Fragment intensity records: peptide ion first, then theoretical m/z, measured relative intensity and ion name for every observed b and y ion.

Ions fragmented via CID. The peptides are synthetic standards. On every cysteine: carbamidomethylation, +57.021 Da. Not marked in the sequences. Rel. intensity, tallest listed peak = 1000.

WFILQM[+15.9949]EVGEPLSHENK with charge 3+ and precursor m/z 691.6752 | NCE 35
870.435 [1000] y15++
813.893 [510] y14++
943.969 [180] y16++
334.155 [130] b2
824.426 [130] y7
412.717 [100] y7++
447.239 [70] b3
757.351 [70] y13++
1010.490 [60] y9
505.749 [50] y9++
555.283 [40] y10++
964.460 [40] b7
261.156 [30] y2
560.323 [30] b4
614.289 [30] y5
906.935 [30] b15++
527.257 [20] y4
619.804 [20] y11++
963.956 [20] b16++
1063.528 [20] b8
1249.592 [20] b10
953.469 [10] y8
1109.559 [10] y10

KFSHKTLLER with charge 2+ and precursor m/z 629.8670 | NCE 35
565.819 [1000] y9++
492.285 [610] y8++
759.472 [570] y6
983.563 [550] y8
500.262 [520] b4
1084.615 [320] b9
896.531 [310] y7
448.769 [270] y7++
530.330 [180] y4
1130.632 [140] y9
417.246 [130] y3
842.488 [100] b7
276.171 [90] b2
304.162 [90] y2
955.572 [90] b8
542.811 [70] b9++
363.203 [50] b3
729.404 [30] b6
421.748 [20] b7++
478.290 [20] b8++
316.192 [10] y5++

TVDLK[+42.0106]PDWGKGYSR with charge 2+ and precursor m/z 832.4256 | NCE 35
1065.511 [1000] y9
853.432 [230] y7
732.367 [210] y12++
674.854 [170] y11++
1235.617 [120] y10
482.236 [100] y4
599.340 [90] b5
618.312 [70] y10++
667.352 [60] y6
316.150 [40] b3
429.234 [40] b4
811.420 [40] b7
533.259 [30] y9++
610.331 [20] y5
781.902 [20] y13++
968.458 [20] y8
1463.728 [20] y12
425.214 [10] y3
701.854 [10] b12++
997.499 [10] b8
1182.615 [10] b10
1348.701 [10] y11
1402.700 [10] b12
1489.732 [10] b13

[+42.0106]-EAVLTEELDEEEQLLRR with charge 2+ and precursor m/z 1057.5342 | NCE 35
972.008 [1000] y16++
536.791 [750] y8++
1072.575 [390] y8
650.846 [290] y10++
715.368 [260] y11++
814.489 [220] y6
342.166 [190] b3
455.250 [170] b4
685.447 [170] y5
1939.949 [160] b16
943.532 [150] y7
886.955 [120] y14++
830.413 [100] y13++
556.298 [90] b5
927.467 [80] b8
1171.536 [80] b10
594.304 [50] y9++
779.889 [50] y12++
936.489 [50] y15++
1187.601 [50] y9
557.388 [30] y4
1300.579 [30] b11
1429.622 [20] b12
1659.818 [20] y13
444.304 [10] y3
1558.771 [10] y12
1670.764 [10] b14

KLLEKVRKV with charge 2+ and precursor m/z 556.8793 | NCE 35
498.340 [1000] b8++
492.832 [880] y8++
871.572 [580] y7
629.446 [320] y5
758.488 [270] y6
501.351 [260] y4
436.290 [240] y7++
402.282 [120] y3
484.313 [120] b4
434.292 [110] b7++
711.476 [100] b6
867.577 [100] b7
984.656 [100] y8
355.270 [90] b3
612.408 [80] b5
379.748 [70] y6++
242.186 [50] b2
242.660 [50] b4++
246.181 [40] y2
315.227 [30] y5++
356.242 [20] b6++

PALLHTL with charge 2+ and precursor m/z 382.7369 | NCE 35
317.190 [1000] b6++
596.377 [540] y5
169.097 [380] b2
233.150 [360] y2
532.324 [350] b5
667.414 [230] y6
266.666 [180] b5++
282.181 [150] b3
483.293 [120] y4
370.208 [100] y3
633.372 [100] b6
132.102 [60] y1
395.265 [40] b4
298.692 [20] y5++
334.211 [10] y6++

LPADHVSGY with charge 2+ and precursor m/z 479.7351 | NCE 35
423.193 [1000] y8++
633.336 [190] b6
748.326 [180] y7
845.379 [160] y8
182.081 [120] y1
720.367 [110] b7
239.103 [90] y2
326.135 [90] y3
389.198 [60] b8++
777.389 [60] b8
211.144 [50] b2
534.267 [40] b5
360.687 [30] b7++
374.667 [30] y7++
425.203 [30] y4
562.262 [20] y5
677.289 [20] y6
397.208 [10] b4

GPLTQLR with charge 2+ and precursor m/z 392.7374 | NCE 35
517.309 [1000] y4
630.393 [469] y5
416.262 [312] y3
155.081 [281] b2
364.227 [250] y6++
268.166 [219] b3
288.203 [219] y2
369.213 [125] b4
315.700 [109] y5++
175.119 [94] y1
497.272 [78] b5
610.356 [62] b6

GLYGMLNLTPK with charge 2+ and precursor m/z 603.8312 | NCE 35
518.778 [1000] y9++
345.213 [610] y3
862.449 [370] b8
873.486 [330] y8
685.424 [310] y6
963.497 [310] b9
244.166 [290] y2
572.340 [260] y5
522.238 [140] b5
635.322 [140] b6
816.465 [130] y7
1036.550 [120] y9
575.320 [80] y10++
334.176 [60] b3
458.297 [60] y4
391.198 [50] b4
749.365 [30] b7
1060.550 [20] b10

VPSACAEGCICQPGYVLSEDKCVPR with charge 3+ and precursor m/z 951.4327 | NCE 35
1069.495 [1000] y18++
760.382 [650] y13++
1134.016 [513] y19++
1169.535 [487] y20++
1249.550 [450] y21++
904.427 [438] y15++
1328.585 [438] y23++
1333.533 [288] b12
990.467 [275] y8
1103.551 [263] y9
1285.069 [250] y22++
659.366 [200] y5
1519.757 [200] y13
1045.444 [175] b10
1202.620 [175] y10
715.308 [138] b7
903.435 [138] y7
932.360 [138] b9
1040.984 [125] y17++
531.271 [113] y4
774.393 [100] y6
1205.475 [100] b11
552.279 [88] y9++
1241.529 [88] b22++
586.265 [75] b6
824.412 [75] y14++
515.228 [62] b5
601.814 [62] y10++
1377.111 [62] y24++
683.345 [50] y11++
772.329 [50] b8
960.969 [50] y16++
330.187 [38] y5++
495.737 [38] y8++
1161.514 [38] b21++
1422.705 [38] y12
272.172 [25] y2
355.198 [25] b4
371.240 [25] y3
1291.063 [25] b23++
1365.683 [25] y11
1487.608 [25] b14
387.700 [13] y6++
711.856 [13] y12++
1650.671 [13] b15